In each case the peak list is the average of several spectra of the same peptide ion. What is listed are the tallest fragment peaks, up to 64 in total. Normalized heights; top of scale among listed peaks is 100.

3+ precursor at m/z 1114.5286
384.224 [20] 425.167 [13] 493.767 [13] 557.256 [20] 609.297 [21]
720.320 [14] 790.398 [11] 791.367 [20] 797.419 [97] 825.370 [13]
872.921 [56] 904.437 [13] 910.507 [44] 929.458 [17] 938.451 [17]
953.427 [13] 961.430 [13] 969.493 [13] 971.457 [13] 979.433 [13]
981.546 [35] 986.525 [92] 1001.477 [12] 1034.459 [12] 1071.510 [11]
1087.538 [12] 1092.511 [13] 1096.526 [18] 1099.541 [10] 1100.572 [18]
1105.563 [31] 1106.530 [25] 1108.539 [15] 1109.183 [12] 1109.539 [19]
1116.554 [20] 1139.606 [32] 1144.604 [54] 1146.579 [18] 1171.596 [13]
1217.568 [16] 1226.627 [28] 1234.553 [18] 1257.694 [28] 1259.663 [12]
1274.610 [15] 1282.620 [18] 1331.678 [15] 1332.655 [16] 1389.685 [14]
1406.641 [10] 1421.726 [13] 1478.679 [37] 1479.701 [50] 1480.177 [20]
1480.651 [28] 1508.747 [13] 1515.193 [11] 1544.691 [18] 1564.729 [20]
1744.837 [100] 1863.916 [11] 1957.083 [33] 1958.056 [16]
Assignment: N[Deamidated]VAVFDTAFHQTM[Oxidation]PEESYLYALPYNLYK, probability 0.85 / other, probability 0.15
Chemical formula: C156H221N33O47S
Intensity explained: 25%
Backbone bonds with an ion: 8 of 27
Order taken from the database: N1-T12, P14-S17, P23-K28
Ions assigned: {"797.419": "y6+", "910.507": "y7+", "961.430": "b17++", "981.546": "y8+", "1034.459": "b18-NH3++", "1108.539": "p-H2O+++", "1144.604": "y9+", "1257.694": "y10+", "1332.655": "b12+", "1479.701": "b13+"}

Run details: The biological source of the sample is Escherichia coli. Method used for fragmentation: HCD.